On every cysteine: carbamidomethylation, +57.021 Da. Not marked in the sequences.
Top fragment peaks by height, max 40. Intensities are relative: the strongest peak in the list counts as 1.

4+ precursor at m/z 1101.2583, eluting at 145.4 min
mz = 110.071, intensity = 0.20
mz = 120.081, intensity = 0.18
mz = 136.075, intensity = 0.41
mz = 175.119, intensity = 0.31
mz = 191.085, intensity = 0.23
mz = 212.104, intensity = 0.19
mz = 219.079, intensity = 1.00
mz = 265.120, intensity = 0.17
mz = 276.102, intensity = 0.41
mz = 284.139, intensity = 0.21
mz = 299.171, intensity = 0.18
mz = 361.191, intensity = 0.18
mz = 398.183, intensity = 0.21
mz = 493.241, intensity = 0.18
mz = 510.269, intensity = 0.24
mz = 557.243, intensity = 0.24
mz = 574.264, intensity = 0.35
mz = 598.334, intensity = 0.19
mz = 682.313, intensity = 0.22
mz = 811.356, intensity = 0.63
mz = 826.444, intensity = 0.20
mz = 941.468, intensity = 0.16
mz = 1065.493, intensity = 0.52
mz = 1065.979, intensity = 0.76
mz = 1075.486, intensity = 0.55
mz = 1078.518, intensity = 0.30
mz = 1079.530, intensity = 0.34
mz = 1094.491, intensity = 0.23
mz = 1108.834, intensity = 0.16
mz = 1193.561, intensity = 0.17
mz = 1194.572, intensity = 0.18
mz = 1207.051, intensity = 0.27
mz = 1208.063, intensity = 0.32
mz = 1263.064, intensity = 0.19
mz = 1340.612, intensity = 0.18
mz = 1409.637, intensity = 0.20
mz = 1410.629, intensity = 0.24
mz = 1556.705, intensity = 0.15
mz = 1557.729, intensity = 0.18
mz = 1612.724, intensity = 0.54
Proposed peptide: M[+15.9949]AGLNAIQTYVPWNFHEPWPGQYQFSEDHDVEYFLR picked at isotope +1 (prob. 60%); M[+15.9949]AGLNAIQTYVPWN[+0.9840]FHEPWPGQYQFSEDHDVEYFLR (prob. 25%)
Neutral mass: 4401.004 Da (M+1 peak)
Peaks accounted for (best match): 110.071: Imm-H, 120.081: Imm-F, 136.075: Imm-Y, 175.119: y(1), 191.085: a(2), 212.104: b(3)-CH4SO, 219.079: b(2), 265.120: internal-TY, 276.102: b(3), 284.139: internal-PW, 299.171: internal-LNA, 398.183: internal-PWN, 510.269: b(6)-CH4SO, 557.243: b(6)-NH3, 574.264: b(6), 598.334: y(4), 682.313: internal-PWNFH, 811.356: internal-PWNFHE, 826.444: y(6), 941.468: y(7), 1065.493: y(17)²⁺, 1078.518: y(8), 1079.530: b(10), 1193.561: y(9), 1194.572: y(9) isotope, 1207.051: y(19)²⁺, 1263.064: y(20)-NH3²⁺, 1409.637: y(11), 1410.629: y(11) isotope, 1556.705: y(12), 1557.729: b(14)-H2O

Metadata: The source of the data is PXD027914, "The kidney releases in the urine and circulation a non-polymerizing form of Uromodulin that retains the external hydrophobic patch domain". Species sampled: Homo sapiens. Sample details: material: urine; method: Orbitrap Exploris 480, FAIMS 3 compensation voltages, 180 min gradient. Cleaved with trypsin. Which fragmentation method? HCD.